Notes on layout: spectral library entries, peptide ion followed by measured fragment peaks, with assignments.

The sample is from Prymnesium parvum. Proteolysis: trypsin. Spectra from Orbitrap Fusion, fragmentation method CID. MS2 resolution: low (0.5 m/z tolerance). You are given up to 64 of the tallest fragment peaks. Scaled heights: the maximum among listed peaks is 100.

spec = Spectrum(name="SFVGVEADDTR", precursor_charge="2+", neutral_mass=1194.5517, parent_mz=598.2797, peaks={
    207.12: (21.6, "a2"),
    233.15: 13.1,
    235.07: (43.7, "b2"),
    276.13: (16.9, "y2"),
    279.16: 19.2,
    289.16: (11.6, "y5++"),
    294.20: 11.5,
    301.23: 18.9,
    314.04: 10.5,
    334.21: (27.8, "b3"),
    373.20: (12.2, "b4-H2O or y3-H2O"),
    391.27: (19.8, "y3 or b4"),
    441.21: 34.3,
    442.19: 11.2,
    450.99: 14.4,
    459.24: 9.3,
    462.17: 12.4,
    472.21: (25.9, "b5-H2O or y9-H2O++"),
    481.19: (46.3, "y9++"),
    481.71: 12.9,
    490.25: (81.7, "b5"),
    491.29: (17.5, "b5 iso1"),
    506.22: (21.6, "y4"),
    507.18: (8.9, "y4 iso1"),
    542.21: 56.3,
    543.35: 30.7,
    549.86: 9.1,
    555.24: 20.1,
    557.26: 13.0,
    566.15: 30.9,
    566.72: 27.8,
    576.26: 8.8,
    577.19: (45.4, "y5"),
    578.14: (11.7, "y5 iso1"),
    579.21: 9.6,
    580.39: 56.2,
    586.58: 9.4,
    589.25: (78.0, "p-H2O++"),
    589.80: 72.4,
    592.28: 9.9,
    619.14: 11.0,
    636.33: 8.6,
    641.34: 12.3,
    654.27: 17.9,
    655.17: 17.2,
    690.23: 10.1,
    706.32: (100.0, "y6"),
    707.43: (17.5, "y6 iso1"),
    755.38: 9.9,
    756.28: 11.4,
    764.38: 11.7,
    765.38: 19.1,
    788.25: 11.5,
    805.38: (20.8, "y7 or b8"),
    824.55: 8.7,
    862.47: (86.5, "y8"),
    863.37: (41.6, "y8 iso1"),
    864.54: 11.1,
    895.42: 10.1,
    917.50: 30.7,
    918.46: 18.7,
    920.44: (19.3, "b9"),
    961.53: (17.1, "y9"),
    962.41: (10.2, "y9 iso1")
})
Confidence: 0.99

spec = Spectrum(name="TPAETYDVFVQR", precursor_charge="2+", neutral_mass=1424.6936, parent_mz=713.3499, peaks={
    252.20: (6.5, "b3-H2O"),
    270.22: (18.1, "b3"),
    298.22: 6.9,
    303.18: (18.0, "y2"),
    327.24: 13.5,
    381.24: (14.9, "b4-H2O"),
    399.22: (25.3, "b4"),
    402.26: (21.7, "y3"),
    456.19: 5.9,
    482.30: (8.7, "b5-H2O"),
    500.28: (16.1, "b5"),
    541.28: 10.2,
    549.31: (69.6, "y4"),
    556.05: 6.7,
    562.31: 5.6,
    605.03: 7.9,
    628.76: 6.0,
    629.25: 5.6,
    631.42: (9.7, "y5-NH3"),
    645.48: 5.7,
    648.34: (43.0, "y5"),
    653.81: (12.0, "y11-H2O++"),
    662.77: (31.4, "y11++"),
    663.29: (14.7, "b6"),
    669.09: 8.1,
    670.57: 9.4,
    671.02: 6.0,
    671.41: 6.6,
    674.46: 8.6,
    675.24: 5.6,
    677.00: 7.8,
    678.34: 6.0,
    681.38: 6.3,
    682.80: 7.5,
    685.81: 12.9,
    686.39: 8.3,
    694.87: 26.0,
    695.34: 17.4,
    696.07: 11.2,
    696.95: 6.4,
    700.94: 10.9,
    703.80: 30.5,
    704.32: (73.2, "p-H2O++"),
    705.05: 7.6,
    751.49: 11.3,
    752.31: 5.6,
    763.42: (60.1, "y6"),
    778.19: (13.4, "b7"),
    778.53: 12.6,
    822.25: 9.0,
    838.45: 5.7,
    859.33: (7.3, "b8-H2O"),
    877.44: (20.0, "b8"),
    926.52: (77.8, "y7"),
    969.39: 6.5,
    1024.38: (13.9, "b9"),
    1027.61: (100.0, "y8"),
    1070.47: 11.0,
    1081.55: 12.9,
    1123.45: (10.8, "b10"),
    1138.60: (7.0, "y9-H2O"),
    1156.57: (45.0, "y9"),
    1227.50: (18.0, "y10"),
    1227.84: 13.6
})
Confidence: 0.99

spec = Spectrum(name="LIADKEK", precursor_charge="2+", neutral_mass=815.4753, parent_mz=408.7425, peaks={
    129.18: (3.0, "y1-H2O"),
    130.13: 2.0,
    147.16: (3.5, "y1"),
    175.12: 2.3,
    199.21: (52.0, "a2"),
    204.17: 1.5,
    227.18: (27.3, "b2"),
    228.18: 6.2,
    276.23: (2.2, "y2"),
    298.26: (2.3, "b3"),
    323.66: 1.1,
    352.14: (3.8, "y6++"),
    373.19: 1.1,
    380.25: 2.6,
    386.21: (2.2, "y3-H2O"),
    391.13: 2.0,
    391.51: 1.9,
    399.21: 4.1,
    399.74: (13.6, "p-H2O++"),
    400.25: 4.2,
    404.25: (2.0, "y3"),
    519.30: (6.1, "y4"),
    572.35: (6.1, "y5-H2O"),
    575.32: 1.8,
    588.42: 6.6,
    589.36: 3.0,
    590.35: (100.0, "y5"),
    591.29: (1.2, "y5 iso1"),
    618.40: 1.8,
    642.32: 1.3,
    670.41: (4.1, "b6"),
    688.39: 1.7,
    703.44: (4.5, "y6")
})
Confidence: 0.99

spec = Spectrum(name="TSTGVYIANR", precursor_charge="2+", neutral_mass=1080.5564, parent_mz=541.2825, peaks={
    161.08: (2.8, "a2"),
    175.07: (4.7, "y1"),
    189.07: (6.7, "b2"),
    227.14: 2.7,
    271.97: 2.9,
    273.10: 3.1,
    289.15: (11.1, "y2"),
    290.20: 8.7,
    360.29: (16.8, "y3"),
    361.21: 14.7,
    384.16: 3.5,
    408.12: 2.8,
    410.14: 5.6,
    411.17: 3.6,
    412.34: 2.9,
    418.32: (5.1, "a5"),
    428.26: (16.5, "b5-H2O"),
    429.35: 8.3,
    430.24: 2.9,
    438.21: 8.1,
    438.76: 33.4,
    439.28: 14.7,
    446.27: (32.2, "b5"),
    447.22: 23.6,
    447.71: (17.0, "y8++"),
    448.24: 10.1,
    449.58: 6.6,
    450.16: 6.4,
    473.26: (23.1, "y4"),
    473.75: 2.8,
    474.25: 13.7,
    475.30: 4.5,
    483.51: 3.2,
    489.20: 2.7,
    510.18: 3.1,
    510.71: 3.8,
    515.14: 2.8,
    520.32: 2.8,
    523.49: 7.1,
    523.84: 100.0,
    524.45: 51.6,
    532.21: 3.2,
    532.84: 72.8,
    533.33: 27.3,
    533.79: 5.2,
    535.96: 4.1,
    592.16: 5.3,
    609.28: (7.4, "b6"),
    610.30: 5.7,
    636.37: (36.1, "y5"),
    637.39: 66.8,
    638.36: 12.0,
    687.35: 5.6,
    705.32: 5.9,
    722.38: (4.5, "b7"),
    723.45: 9.2,
    736.42: 4.5,
    792.49: (3.1, "y7"),
    793.50: (21.7, "b8"),
    794.46: (13.1, "b8 iso1"),
    881.37: 4.0,
    893.53: (3.4, "y8"),
    894.47: 19.6,
    895.45: 4.7
})
Confidence: 0.99

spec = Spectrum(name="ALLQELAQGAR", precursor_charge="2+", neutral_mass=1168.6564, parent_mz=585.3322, peaks={
    175.14: (20.7, "y1"),
    201.17: 18.5,
    229.08: (19.4, "y2-NH3"),
    242.23: 12.2,
    246.23: (21.8, "y2"),
    298.16: (14.6, "b3"),
    303.27: (53.7, "y3"),
    325.15: 13.1,
    359.21: 18.4,
    376.16: 61.7,
    377.12: 12.9,
    404.18: 28.7,
    426.23: (18.6, "b4"),
    431.22: (40.7, "y4"),
    470.66: 46.8,
    471.26: 58.4,
    478.82: 13.1,
    489.33: 44.4,
    490.32: 10.6,
    493.26: (42.0, "y9++"),
    497.28: 15.6,
    499.73: 16.7,
    502.23: (55.7, "y5"),
    521.34: 22.4,
    529.17: 11.6,
    555.09: 11.0,
    555.57: 12.9,
    558.37: 13.3,
    567.23: 100.0,
    568.16: 37.0,
    575.73: 31.5,
    576.30: (92.9, "p-H2O++"),
    576.86: 22.2,
    579.24: 25.7,
    602.31: 41.4,
    603.32: 13.8,
    615.43: (32.2, "y6"),
    618.83: 10.9,
    640.35: (21.3, "a6"),
    647.34: 24.5,
    668.34: (36.7, "b6"),
    680.37: 51.2,
    681.45: 32.2,
    739.50: (27.2, "b7"),
    744.38: (31.7, "y7"),
    754.45: 18.9,
    766.38: 10.7,
    793.48: 59.8,
    794.52: 50.6,
    795.37: 10.7,
    827.70: 16.1,
    844.42: 21.2,
    845.34: 13.0,
    867.48: (34.6, "b8"),
    872.44: (28.6, "y8"),
    924.47: (20.5, "b9"),
    940.35: 15.3,
    940.73: 20.8,
    941.52: 33.7,
    966.62: 12.1,
    985.55: (11.2, "y9"),
    995.53: (25.1, "b10"),
    1022.58: 20.5,
    1023.51: 14.1
})
Confidence: 0.99